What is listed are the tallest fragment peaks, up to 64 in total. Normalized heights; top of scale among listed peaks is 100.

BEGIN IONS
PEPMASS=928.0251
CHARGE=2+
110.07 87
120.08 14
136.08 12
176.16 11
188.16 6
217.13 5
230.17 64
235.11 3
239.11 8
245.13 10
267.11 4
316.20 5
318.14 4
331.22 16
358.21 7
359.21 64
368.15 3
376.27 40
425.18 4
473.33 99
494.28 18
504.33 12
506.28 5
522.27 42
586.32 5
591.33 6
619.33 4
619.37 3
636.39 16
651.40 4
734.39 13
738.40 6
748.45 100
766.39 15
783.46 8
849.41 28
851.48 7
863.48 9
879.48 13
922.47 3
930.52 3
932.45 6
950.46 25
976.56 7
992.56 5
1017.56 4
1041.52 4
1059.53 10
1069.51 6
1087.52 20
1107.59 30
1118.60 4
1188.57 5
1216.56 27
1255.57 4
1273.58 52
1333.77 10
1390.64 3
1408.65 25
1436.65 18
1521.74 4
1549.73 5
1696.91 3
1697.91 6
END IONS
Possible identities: {"(tmt)-EYPFILDPFQK(tmt)": "99%"}
Modified residues: a TMT 6/10/11-plex tag on the N-terminus and a TMT 6/10/11-plex tag on K11
Matched intensity: 48%
Bonds covered: 10 of 10
Protein's organism: Nematostella vectensis
Observed mass: 1854.036 Da
Order not fixed by the main ion series: none
Ions assigned: y1 at 376.27, y2 at 504.33, y3 at 651.40, y4 at 748.45, y5 at 863.48, y6 at 976.56, y9 at 1333.77, b1 at 359.21, b2 at 522.27, b3 at 619.33, b4 at 766.39, b5 at 879.48, b6 at 992.56, b7 at 1107.59, a1 at 331.22, a2 at 494.28, a3 at 591.33, a4 at 738.40, a5 at 851.48, internal PFI at 358.21, internal PFILD at 586.32, F immonium at 120.08, Y immonium at 136.08, cleaved tag at 230.17

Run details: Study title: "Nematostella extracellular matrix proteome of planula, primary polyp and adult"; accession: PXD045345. The sample is from Nematostella vectensis. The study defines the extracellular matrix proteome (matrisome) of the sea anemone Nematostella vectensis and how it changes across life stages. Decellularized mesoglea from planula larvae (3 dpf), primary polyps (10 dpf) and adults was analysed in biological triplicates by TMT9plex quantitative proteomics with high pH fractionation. Recorded for this sample: material: decellularized mesoglea (extracellular matrix). Enzyme used for proteolysis: trypsin. MS/MS acquired on Q Exactive.